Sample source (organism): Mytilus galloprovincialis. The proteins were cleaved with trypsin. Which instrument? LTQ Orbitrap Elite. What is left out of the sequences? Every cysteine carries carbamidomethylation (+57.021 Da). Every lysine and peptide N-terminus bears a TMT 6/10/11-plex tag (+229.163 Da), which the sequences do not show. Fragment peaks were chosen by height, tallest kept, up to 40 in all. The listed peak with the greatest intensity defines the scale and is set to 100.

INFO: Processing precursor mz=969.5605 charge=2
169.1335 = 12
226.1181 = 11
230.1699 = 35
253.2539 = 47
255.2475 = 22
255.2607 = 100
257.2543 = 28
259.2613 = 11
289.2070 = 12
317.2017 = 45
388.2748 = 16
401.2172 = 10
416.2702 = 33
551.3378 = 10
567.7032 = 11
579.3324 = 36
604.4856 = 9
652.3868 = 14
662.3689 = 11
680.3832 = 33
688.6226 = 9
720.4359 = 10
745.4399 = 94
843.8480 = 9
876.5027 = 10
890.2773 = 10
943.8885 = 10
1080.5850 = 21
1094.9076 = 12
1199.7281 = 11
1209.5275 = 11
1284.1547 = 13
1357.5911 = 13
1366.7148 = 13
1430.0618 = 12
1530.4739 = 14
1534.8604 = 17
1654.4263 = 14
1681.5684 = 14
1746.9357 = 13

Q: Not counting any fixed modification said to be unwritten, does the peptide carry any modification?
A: The answer is no.

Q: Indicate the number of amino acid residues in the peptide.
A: Residues: 14.

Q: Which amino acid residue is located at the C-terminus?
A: The residue is lysine (K).

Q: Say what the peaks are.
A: 745.4399 y5 | 317.2017 b1 | 579.3324 b3 | 230.1699 whole tag | 416.2702 b2 | 680.3832 b4 | 1080.5850 b8 | 388.2748 a2 | 652.3868 a4 | 289.2070 a1 | 662.3689 b4-H2O | 401.2172 internal PVFG | 551.3378 a3 | 876.5027 b6

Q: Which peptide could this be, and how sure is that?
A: SVYTPVFGIPQGSK (confidence 99%)

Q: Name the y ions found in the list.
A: y5.